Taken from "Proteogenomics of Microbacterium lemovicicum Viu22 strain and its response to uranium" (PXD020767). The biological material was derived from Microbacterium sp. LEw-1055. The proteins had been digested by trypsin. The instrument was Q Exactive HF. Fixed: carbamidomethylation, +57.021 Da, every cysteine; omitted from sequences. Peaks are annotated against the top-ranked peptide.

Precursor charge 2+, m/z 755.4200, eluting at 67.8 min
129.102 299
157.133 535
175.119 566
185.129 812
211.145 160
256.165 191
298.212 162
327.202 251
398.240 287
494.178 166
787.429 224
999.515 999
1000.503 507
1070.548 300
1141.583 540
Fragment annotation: 157.133 a2, 175.119 y1, 185.129 b2, 256.165 int(LAA), 298.212 b3, 327.202 int(LAAA), 787.429 y7, 999.515 y9, 1070.548 y10, 1141.583 y11
Matches:
1) ALLAAAPDLETTPAR (secure, 99%)
Mods: none; Mass error: +3.7 ppm; Matched intensity: 76%; Cleavages seen: 7 of 14; Precursor neutral mass: 1508.825 Da; Order not fixed by the main ion series: A1-L2, P7-D8, L9-A14